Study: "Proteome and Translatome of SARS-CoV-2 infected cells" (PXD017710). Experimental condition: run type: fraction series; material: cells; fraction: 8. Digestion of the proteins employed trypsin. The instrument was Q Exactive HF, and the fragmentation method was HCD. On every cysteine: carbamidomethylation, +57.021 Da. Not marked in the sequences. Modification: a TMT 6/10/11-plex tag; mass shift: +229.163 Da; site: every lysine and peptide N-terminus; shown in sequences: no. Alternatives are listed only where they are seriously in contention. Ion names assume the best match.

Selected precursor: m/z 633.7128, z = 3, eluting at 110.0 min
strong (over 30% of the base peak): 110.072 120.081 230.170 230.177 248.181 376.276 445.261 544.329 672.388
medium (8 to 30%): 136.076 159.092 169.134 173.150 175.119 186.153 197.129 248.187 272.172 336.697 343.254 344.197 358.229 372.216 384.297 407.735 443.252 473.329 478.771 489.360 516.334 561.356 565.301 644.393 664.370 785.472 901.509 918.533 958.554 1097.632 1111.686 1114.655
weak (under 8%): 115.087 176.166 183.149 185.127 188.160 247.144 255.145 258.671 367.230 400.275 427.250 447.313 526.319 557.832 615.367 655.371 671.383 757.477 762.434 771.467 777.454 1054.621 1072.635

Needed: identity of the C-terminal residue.
Arginine (R)

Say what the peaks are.
175.119 (y1), 272.172 (y2), 771.467 (y6), 918.533 (y7), 1114.655 (y9), 557.832 (y9^2+), 358.229 (b1), 445.261 (b2), 544.329 (b3), 672.388 (b4), 785.472 (b5), 255.145 (y2-NH3), 901.509 (y7-NH3), 1097.632 (y9-NH3), 427.250 (b2-H2O), 526.319 (b3-H2O), 516.334 (a3), 644.393 (a4), 757.477 (a5), 344.197 (internal PVF), 120.081 (imm. F), 230.170 (whole tag)

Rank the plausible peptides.
QSVQIPVFVMIRPR
Confidence in the match: confident, 98%
Competing matches: nothing close

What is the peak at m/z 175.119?
m/z 175.119 is y1: the last residue (R), charge 1+.

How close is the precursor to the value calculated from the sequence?
Against the calculated m/z of 633.7115, the error is +2.0 ppm.

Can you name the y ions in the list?
y1, y2, y6, y7 and y9.